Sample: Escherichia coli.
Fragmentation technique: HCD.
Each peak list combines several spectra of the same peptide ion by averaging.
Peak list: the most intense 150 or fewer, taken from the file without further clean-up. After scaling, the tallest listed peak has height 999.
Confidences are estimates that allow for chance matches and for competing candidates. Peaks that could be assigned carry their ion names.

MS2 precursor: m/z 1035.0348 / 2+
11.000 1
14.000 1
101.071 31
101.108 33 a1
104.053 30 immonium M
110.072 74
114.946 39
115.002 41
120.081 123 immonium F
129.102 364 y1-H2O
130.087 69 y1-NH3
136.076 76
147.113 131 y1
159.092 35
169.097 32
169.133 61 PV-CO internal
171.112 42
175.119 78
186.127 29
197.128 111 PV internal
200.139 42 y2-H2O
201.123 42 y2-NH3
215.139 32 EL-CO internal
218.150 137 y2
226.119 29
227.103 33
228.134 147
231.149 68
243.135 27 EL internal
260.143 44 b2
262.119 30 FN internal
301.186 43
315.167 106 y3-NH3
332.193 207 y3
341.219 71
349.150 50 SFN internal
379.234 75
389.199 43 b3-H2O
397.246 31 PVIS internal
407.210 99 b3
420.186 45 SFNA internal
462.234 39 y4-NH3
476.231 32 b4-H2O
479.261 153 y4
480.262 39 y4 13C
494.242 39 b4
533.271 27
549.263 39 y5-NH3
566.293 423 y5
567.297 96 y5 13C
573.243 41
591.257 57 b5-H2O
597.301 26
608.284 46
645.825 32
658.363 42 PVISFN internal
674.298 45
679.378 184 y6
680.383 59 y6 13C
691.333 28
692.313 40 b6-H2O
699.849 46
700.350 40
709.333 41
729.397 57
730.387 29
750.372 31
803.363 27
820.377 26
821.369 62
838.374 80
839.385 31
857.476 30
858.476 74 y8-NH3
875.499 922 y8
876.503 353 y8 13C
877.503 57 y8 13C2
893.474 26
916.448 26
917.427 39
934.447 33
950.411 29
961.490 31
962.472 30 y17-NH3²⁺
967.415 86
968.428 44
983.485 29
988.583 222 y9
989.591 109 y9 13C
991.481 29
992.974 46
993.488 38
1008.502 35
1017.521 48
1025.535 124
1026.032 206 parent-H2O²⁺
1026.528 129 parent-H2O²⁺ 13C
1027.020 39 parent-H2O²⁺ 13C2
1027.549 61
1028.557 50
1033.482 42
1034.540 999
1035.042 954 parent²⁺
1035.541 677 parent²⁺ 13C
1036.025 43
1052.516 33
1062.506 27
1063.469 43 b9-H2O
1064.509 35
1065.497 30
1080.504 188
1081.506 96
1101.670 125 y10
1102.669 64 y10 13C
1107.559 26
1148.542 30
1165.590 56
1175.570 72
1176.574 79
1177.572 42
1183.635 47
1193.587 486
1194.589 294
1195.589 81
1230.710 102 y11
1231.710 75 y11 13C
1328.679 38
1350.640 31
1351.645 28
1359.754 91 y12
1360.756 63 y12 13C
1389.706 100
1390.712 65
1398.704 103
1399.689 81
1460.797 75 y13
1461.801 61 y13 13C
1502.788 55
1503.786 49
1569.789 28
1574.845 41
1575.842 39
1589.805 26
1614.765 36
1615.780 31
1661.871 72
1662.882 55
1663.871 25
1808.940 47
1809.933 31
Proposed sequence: KMFSN(deam)TEELLPVISFNAK (very strong)
Mods: deamidation on N5 | Elemental formula: C94H149N21O29S | Backbone bonds with an ion: 15 of 17 | From protein: Serine/threonine kinase YeaG (yeaG, P0ACY3) | Organism: Escherichia coli | Order not fixed by the main ion series: K1-M2, P11-V12